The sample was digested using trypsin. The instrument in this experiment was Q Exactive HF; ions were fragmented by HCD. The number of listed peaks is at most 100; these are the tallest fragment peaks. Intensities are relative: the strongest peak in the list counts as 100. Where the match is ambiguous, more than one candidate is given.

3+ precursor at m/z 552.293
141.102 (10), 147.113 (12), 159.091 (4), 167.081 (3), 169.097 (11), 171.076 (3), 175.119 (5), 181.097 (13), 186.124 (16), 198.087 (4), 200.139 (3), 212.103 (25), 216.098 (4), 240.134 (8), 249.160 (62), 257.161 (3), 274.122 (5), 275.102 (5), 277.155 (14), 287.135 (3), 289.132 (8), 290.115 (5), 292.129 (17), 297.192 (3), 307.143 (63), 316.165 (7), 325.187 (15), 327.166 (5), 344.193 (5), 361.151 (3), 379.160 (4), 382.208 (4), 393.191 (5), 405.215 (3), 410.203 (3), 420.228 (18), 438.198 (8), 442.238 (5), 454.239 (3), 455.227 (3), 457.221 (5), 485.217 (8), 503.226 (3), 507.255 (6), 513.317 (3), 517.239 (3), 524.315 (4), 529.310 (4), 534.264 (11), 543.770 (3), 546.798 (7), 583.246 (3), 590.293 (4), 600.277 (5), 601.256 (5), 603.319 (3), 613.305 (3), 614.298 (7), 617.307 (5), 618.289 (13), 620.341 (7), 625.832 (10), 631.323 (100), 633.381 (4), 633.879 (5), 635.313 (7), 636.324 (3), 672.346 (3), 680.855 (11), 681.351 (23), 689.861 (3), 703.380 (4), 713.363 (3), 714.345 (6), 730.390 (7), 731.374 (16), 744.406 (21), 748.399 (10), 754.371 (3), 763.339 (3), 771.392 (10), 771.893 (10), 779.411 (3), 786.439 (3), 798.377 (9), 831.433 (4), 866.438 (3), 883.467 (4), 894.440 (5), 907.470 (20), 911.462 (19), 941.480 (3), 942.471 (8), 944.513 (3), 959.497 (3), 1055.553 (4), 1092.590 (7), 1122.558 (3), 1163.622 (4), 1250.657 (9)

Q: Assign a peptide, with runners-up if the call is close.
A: IYQSAK(+57.02)YLPNIC(+57.02)K
Assignment confidence: high

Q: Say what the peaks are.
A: 147.11 [y1] | 307.14 [y2] | 420.23 [y3] | 631.32 [y5] | 316.17 [y5++] | 744.41 [y6] | 907.47 [y7] | 454.24 [y7++] | 1092.59 [y8] | 546.80 [y8++] | 1163.62 [y9] | 1250.66 [y10] | 625.83 [y10++] | 689.86 [y11++] | 771.39 [y12++] | 277.16 [b2] | 405.22 [b3] | 748.40 [b6] | 911.46 [b7] | 289.13 [y2-H2O] | 290.12 [y2-NH3] | 517.24 [y4-NH3] | 614.30 [y5-NH3] | 680.86 [y11-H2O++] | 681.35 [y11-NH3++] | 730.39 [b6-H2O] | 731.37 [b6-NH3] | 894.44 [b7-NH3] | 249.16 [a2] | 883.47 [a7] | 198.09 [QS-H2O internal] | 212.10 [PN internal] | 216.10 [QS internal] | 257.16 [AK(+57.02) internal] | 274.12 [IC(+57.02) internal] | 287.14 [QSA internal] | 292.13 [YQ internal] | 325.19 [LPN internal] | 344.19 [SAK(+57.02) internal] | 361.15 [YQS-H2O internal] | 379.16 [YQS internal] | 485.22 [PNIC(+57.02) internal] | 507.26 [SAK(+57.02)Y internal] | 771.89 [y12++ isotope]